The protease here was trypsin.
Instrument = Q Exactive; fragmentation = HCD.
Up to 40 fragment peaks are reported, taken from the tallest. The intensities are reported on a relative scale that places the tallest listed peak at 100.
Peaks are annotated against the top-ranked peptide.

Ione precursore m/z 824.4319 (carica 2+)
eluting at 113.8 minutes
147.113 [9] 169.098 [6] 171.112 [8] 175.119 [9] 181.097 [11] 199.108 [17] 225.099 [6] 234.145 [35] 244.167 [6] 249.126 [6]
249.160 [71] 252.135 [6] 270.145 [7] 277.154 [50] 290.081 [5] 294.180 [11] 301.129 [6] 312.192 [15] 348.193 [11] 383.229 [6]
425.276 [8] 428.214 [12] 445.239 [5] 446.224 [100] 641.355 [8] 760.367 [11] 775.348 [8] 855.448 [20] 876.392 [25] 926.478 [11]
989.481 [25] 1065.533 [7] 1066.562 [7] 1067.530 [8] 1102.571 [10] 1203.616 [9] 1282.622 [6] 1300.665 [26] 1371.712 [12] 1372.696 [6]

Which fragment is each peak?
446.224: y4
249.160: a2
277.154: b2
234.145: y2
1300.665: y12
876.392: y8
989.481: y9
199.108: internal PT
312.192: internal PTI
1371.712: y13
428.214: y4-H2O
181.097: internal PT-H2O
294.180: internal PTI-H2O
348.193: b3
1102.571: y10
147.113: y1
1203.616: y11
641.355: internal PTILTD
775.348: y7
171.112: internal PT-CO
425.276: internal PTIL
270.145: internal APT
252.135: internal APT-H2O
383.229: internal IAPT
169.098: internal AP
445.239: b4

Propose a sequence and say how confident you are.
YIAPTILTDVDPN(+0.98)SK, 99%

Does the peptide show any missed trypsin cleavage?
Missed sites: 0.

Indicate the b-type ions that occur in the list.
b2, b3 and b4.

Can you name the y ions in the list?
y1, y2, y4, y7, y8, y9, y10, y11, y12 and y13.

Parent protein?
Aldehyde dehydrogenase family 3 member A2 (Aldh3a2, P30839), residues 312 to 326.